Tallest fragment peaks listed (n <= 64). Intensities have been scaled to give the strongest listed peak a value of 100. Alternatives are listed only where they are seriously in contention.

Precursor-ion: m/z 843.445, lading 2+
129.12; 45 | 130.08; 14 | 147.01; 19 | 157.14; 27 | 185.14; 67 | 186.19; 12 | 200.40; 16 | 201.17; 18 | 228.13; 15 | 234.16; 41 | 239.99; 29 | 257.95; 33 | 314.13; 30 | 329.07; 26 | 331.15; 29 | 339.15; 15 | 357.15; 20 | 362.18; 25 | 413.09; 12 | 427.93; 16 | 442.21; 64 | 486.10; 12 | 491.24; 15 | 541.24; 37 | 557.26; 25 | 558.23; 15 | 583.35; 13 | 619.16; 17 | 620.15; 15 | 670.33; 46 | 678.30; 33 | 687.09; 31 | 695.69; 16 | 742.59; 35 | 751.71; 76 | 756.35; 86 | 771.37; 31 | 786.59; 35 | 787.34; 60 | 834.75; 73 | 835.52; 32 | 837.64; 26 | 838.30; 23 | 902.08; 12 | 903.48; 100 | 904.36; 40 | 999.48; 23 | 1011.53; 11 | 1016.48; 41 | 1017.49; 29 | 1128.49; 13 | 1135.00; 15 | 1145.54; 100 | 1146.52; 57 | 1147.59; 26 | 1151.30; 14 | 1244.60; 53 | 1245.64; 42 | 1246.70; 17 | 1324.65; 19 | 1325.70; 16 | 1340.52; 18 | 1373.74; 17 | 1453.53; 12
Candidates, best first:
- IAEQVEIFHQEKSK	99%
Matched intensity: 65%
Protein: Catenin alpha-2 (Ctnna2, Q61301)
Position in protein: 683-696
Protein's organism: Mus musculus
Precursor neutral mass: 1684.875 Da
Residues whose order the peaks leave open: none
Fragment matches:
ion	m/z
y_1-H2O	129.12
y_1	147.01
a_2	157.14
b_2	185.14
y_2	234.16
b_3	314.13
y_3	362.18
b_4	442.21
y_4	491.24
b_5	541.24
y_5	619.16
b_6	670.33
y_11(2+)	687.09
y_12(2+)	751.71
y_6	756.35
y_13(2+)	787.34
p-H2O(2+)	834.75
y_7	903.48
y_7 13C	904.36
y_8-NH3	999.48
y_8	1016.48
y_8 13C	1017.49
y_9-NH3	1128.49
y_9	1145.54
y_9 13C	1146.52
y_10	1244.60
y_10 13C	1245.64
b_11	1324.65
b_11 13C	1325.70

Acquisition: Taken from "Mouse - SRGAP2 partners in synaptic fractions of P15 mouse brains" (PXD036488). The sample was taken from Mus musculus. Recorded for this sample: strain: Swiss; material: brain synaptic membrane fraction; time: postnatal day 15; extract: co-immunoprecipitation, on-bead tryptic digest. Peptides were generated by digestion with trypsin. Fragmentation: HCD; instrument: Orbitrap Fusion. Fragment tolerance: 0.5 m/z.